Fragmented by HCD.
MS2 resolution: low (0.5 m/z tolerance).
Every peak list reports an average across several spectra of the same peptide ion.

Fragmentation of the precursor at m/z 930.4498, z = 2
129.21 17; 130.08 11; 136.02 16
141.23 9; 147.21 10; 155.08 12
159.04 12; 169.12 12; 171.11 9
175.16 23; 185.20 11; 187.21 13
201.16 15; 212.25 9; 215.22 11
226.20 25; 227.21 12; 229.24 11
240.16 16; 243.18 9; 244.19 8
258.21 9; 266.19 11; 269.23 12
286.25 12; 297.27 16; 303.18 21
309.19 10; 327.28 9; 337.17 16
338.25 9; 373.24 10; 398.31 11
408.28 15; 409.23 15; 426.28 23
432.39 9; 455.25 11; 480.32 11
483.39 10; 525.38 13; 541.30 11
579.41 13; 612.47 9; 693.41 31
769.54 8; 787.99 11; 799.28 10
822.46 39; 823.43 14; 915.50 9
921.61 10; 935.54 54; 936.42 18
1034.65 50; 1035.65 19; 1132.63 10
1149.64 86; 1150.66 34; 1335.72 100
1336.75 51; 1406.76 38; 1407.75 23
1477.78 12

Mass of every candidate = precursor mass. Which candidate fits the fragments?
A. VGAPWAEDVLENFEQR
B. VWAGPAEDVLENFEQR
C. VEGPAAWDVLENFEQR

Answer: C, VEGPAAWDVLENFEQR. The number of matched b and y ions is 9 for A, 11 for B and 16 for C.

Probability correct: 0.99
Matched peaks: 175.16 is y1 +R, 303.18 is y2 +Q, 432.39 is y3 +E, 579.41 is y4 +F, 693.41 is y5 +N, 822.46 is y6 +E, 935.54 is y7 +L, 1034.65 is y8 +V, 1149.64 is y9 +D, 1335.72 is y10 +W, 1406.76 is y11 +A, 1477.78 is y12 +A, 787.99 is y13^2+ +P, 229.24 is b2 +VE, 286.25 is b3 +G, 525.38 is b6 +PAA, 1132.63 is y9-NH3, 201.16 is a2, 258.21 is a3, 426.28 is a5, 921.61 is prec-H2O^2+, 159.04 is imm(W), 823.43 is y6 iso1, 936.42 is y7 iso1, 1035.65 is y8 iso1, 1150.66 is y9 iso1, 1336.75 is y10 iso1, 1407.75 is y11 iso1